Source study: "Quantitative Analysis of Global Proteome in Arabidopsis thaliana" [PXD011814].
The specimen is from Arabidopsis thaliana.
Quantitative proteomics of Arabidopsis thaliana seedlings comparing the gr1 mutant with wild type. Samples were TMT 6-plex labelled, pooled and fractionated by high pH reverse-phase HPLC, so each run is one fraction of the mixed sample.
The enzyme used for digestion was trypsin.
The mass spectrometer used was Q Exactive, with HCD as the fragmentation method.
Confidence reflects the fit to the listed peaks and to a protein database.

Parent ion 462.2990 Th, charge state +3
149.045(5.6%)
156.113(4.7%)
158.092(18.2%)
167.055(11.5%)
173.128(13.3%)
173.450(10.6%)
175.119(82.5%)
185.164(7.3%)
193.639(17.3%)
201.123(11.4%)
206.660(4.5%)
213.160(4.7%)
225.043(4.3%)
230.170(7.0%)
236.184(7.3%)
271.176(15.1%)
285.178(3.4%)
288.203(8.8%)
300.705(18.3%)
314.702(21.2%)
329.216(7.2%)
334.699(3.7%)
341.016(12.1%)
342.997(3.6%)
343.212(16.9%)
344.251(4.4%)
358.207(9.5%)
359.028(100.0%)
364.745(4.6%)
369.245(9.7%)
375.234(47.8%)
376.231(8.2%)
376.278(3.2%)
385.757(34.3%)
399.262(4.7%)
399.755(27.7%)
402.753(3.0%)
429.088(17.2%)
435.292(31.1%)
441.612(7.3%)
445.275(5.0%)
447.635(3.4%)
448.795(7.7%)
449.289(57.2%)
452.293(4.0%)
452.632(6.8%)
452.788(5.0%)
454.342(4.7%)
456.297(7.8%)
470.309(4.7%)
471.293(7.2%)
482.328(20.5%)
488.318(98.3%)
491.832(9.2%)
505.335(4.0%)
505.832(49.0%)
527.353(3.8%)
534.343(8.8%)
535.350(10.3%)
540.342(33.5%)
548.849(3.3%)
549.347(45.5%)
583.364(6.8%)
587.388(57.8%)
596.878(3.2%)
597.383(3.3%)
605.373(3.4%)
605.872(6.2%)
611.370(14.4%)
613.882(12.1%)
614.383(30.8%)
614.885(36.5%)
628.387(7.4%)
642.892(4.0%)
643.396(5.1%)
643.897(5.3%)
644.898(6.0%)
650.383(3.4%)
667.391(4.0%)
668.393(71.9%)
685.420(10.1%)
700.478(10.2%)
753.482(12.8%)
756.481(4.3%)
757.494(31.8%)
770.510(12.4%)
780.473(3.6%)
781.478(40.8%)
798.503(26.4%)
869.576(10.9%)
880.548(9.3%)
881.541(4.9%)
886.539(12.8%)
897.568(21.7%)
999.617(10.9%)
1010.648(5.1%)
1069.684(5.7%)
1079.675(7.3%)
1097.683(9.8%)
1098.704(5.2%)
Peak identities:
175.119 y1
288.203 y2
375.234 y3
488.318 y4
587.388 y5
700.478 y6
757.494 y7
886.539 y8
999.617 y9
193.639 b1^2
314.702 b3^2
685.420 b4
343.212 b4^2
798.503 b5
399.755 b5^2
897.568 b6
449.289 b6^2
1010.648 b7
505.832 b7^2
1097.683 b8
549.347 b8^2
158.092 y1-NH3
271.176 y2-NH3
358.207 y3-NH3
470.309 y4-H2O
471.293 y4-NH3
482.328 b2-NH3
611.370 b3-NH3
668.393 b4-NH3
334.699 b4-NH3^2
781.478 b5-NH3
880.548 b6-NH3
1079.675 b8-H2O
540.342 b8-H2O^2
596.878 b9-H2O^2
770.510 a5
869.576 a6
456.297 precursor-H2O^3
173.128 LS-CO internal
185.164 LV-CO internal
201.123 LS internal
213.160 LV internal
230.170 whole tag
597.383 b9-H2O^2 M+1
Proposed sequence: [+229.1629]-RLEGLVLSIR
Assignment confidence: 99%
Modified residues: a TMT 6/10/11-plex tag on the N-terminus | Formula: C59[13C]4H114N17[15N]O16 | Error: -0.9 ppm | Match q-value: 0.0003 | Residues whose order the peaks leave open: none